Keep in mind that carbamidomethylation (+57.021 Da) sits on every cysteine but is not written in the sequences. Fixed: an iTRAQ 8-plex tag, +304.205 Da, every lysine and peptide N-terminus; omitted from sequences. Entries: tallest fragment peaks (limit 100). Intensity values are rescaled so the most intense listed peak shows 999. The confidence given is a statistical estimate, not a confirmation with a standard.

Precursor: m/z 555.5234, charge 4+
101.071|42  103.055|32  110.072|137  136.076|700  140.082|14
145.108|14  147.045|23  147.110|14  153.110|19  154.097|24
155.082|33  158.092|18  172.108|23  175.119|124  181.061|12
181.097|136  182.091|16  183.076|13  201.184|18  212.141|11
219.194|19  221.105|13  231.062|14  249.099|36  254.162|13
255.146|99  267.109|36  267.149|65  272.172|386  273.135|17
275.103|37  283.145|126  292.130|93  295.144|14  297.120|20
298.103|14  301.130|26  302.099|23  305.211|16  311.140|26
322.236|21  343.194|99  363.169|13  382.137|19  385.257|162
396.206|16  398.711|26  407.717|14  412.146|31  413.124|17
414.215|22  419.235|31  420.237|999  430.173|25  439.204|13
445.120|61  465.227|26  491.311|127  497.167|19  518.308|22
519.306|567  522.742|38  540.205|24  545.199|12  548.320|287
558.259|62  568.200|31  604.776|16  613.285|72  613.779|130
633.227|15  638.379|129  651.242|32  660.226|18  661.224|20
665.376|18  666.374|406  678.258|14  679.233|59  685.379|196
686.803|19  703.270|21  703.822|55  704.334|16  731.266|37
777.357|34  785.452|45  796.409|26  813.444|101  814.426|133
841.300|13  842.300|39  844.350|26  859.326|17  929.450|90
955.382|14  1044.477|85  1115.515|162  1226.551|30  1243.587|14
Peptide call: DVFFYQADDEHYIPR (prob. 0.99)
Mods: only the fixed ones | Elemental formula: C96[13C]7H143N24[15N]O30 | Mass error: +0.3 ppm | Intensity explained: 84% | Bonds covered: 13 of 14 | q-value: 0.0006 | Residues whose order the peaks leave open: Y5-Q6
What each peak is:
Imm-Q	101.071
Imm-H	110.072
Imm-Y	136.076
y1-NH3	158.092
y1	175.119
int DD	231.062
int EH-H2O	249.099
y2-H2O	254.162
y2-NH3	255.146
int EH	267.109
int FF-CO	267.149
y2	272.172
int HY-CO	273.135
int FY-CO	283.145
int YQ	292.130
int FF	295.144
int HY	301.130
int ADD	302.099
whole tag	305.211
int FY	311.140
y5²⁺	343.194
int YQA	363.169
int DEH	382.137
y3	385.257
y6-H2O²⁺	398.711
y6²⁺	407.717
int HYI	414.215
b1	420.237
int EHY	430.173
int FYQ	439.204
y7²⁺	465.227
a2	491.311
int DDEH	497.167
b2	519.306
y8²⁺	522.742
int DEHY	545.199
y4	548.320
y9²⁺	558.259
y10-H2O²⁺	613.285
y10-NH3²⁺	613.779
a3	638.379
b3	666.374
y5	685.379
y11²⁺	703.822
y11²⁺ isotope	704.334
y12²⁺	777.357
a4	785.452
y6-H2O	796.409
b4	813.444
y6	814.426
y7	929.450
y8	1044.477
y9	1115.515
y10-NH3	1226.551

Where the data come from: The analysed material came from Rattus rattus. Recorded for this sample: material: INS-1E insulinoma cells; strain: INS-1E. Digestion protease: trypsin. Instrument and fragmentation method: LTQ Orbitrap Velos, HCD.